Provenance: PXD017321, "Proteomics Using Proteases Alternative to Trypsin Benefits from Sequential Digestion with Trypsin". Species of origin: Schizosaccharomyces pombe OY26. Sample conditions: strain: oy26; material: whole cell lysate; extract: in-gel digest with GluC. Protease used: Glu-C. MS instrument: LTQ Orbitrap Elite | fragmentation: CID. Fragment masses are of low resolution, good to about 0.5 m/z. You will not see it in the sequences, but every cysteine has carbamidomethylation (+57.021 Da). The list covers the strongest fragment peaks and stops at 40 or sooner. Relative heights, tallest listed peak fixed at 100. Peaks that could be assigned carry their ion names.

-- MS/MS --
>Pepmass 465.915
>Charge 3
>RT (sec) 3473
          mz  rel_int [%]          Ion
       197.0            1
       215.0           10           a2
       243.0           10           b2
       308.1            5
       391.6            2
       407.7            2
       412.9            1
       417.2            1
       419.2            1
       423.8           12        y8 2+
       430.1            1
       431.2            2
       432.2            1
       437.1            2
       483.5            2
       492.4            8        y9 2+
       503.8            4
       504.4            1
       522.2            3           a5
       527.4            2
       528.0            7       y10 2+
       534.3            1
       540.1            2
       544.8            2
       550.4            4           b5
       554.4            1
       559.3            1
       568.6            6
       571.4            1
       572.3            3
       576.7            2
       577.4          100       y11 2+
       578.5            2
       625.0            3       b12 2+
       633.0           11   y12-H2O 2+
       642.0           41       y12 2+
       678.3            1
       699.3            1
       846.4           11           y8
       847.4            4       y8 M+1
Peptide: IEVAHPAAKSMIE (secure, 99%)
Theoretical neutral mass: 1394.7228 Da
Cleavages seen: 6 of 12
Source protein: T-complex protein 1 subunit gamma (cct3, O74341)
Location: 68-80
Protein's organism: Schizosaccharomyces pombe